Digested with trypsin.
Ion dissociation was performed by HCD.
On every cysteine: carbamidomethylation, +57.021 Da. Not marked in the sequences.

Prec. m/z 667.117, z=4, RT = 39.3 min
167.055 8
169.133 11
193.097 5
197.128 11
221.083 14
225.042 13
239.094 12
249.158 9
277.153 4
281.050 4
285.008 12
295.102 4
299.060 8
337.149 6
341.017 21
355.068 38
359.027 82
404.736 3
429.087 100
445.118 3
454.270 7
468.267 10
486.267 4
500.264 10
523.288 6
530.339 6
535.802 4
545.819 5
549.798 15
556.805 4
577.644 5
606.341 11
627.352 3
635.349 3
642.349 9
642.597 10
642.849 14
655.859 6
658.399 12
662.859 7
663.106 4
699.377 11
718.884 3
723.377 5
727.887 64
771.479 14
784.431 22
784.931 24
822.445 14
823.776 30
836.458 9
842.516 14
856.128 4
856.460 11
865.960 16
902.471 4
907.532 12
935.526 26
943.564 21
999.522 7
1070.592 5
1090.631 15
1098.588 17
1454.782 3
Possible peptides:
1. VPPRIDSGLYLGSGYFTAIQNLRK (confidence 0.99)
PTMs: none; Monoisotopic mass: 2664.4388 Da; Share of listed intensity explained: 55%; Residues whose order the peaks leave open: P3-G8, N21-K24
Matched peaks: 530.339 (y4), 658.399 (y5), 771.479 (y6), 842.516 (y7), 943.564 (y8), 1090.631 (y9), 545.819 (y9²⁺), 627.352 (y10²⁺), 655.859 (y11²⁺), 699.377 (y12²⁺), 727.887 (y13²⁺), 784.431 (y14²⁺), 523.288 (y14³⁺), 865.960 (y15²⁺), 577.644 (y15³⁺), 823.776 (y22³⁺), 856.128 (y23³⁺), 642.349 (y23⁴⁺), 197.128 (b2), 822.445 (b8), 935.526 (b9), 468.267 (b9²⁺), 1098.588 (b10), 549.798 (b10²⁺), 606.341 (b11²⁺), 718.884 (y13-H2O²⁺), 169.133 (a2), 907.532 (a9), 1070.592 (a10), 662.859 (precursor-NH3⁴⁺), 249.158 (LY-CO internal), 277.153 (LY internal), 642.597 (y23⁴⁺ iso1), 642.849 (y23⁴⁺ iso2), 663.106 (precursor-NH3⁴⁺ iso1), 784.931 (y14²⁺ iso1), 856.460 (y23³⁺ iso1)